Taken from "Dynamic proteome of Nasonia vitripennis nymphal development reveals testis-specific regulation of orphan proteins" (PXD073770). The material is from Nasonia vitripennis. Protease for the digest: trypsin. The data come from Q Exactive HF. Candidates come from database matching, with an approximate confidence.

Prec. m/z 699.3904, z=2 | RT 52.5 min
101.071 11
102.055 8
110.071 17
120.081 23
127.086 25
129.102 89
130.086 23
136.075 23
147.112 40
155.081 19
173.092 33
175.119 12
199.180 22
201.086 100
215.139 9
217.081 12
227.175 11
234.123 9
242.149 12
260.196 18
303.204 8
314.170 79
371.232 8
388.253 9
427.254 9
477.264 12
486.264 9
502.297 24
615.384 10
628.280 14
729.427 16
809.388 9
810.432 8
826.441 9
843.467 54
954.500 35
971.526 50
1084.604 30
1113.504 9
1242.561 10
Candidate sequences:
  AELLQNNLNQIK, probability 0.99
Molecular formula: C60H104N18O20; Theoretical neutral mass: 1396.7674 Da; Bond coverage: 10 of 11; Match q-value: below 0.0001; From protein: Alanine--tRNA ligase (A0A7M7QGL2); Neutral mass: 1396.766 Da; Order not fixed by the main ion series: A1-E2
Annotation: 201.086: b2; 129.102: y1-H2O; 314.170: b3; 843.467: y7; 971.526: y8; 147.112: y1; 954.500: y8-NH3; 173.092: a2; 1084.604: y9; 502.297: y4; 130.086: y1-NH3; 199.180: int LL-CO; 260.196: y2; 729.427: y6; 242.149: int LQ; 227.175: int LL; 101.071: Q immonium; 615.384: y5; 388.253: y3; 486.264: y8++; 427.254: b4; 826.441: y7-NH3; 371.232: y3-NH3; 102.055: E immonium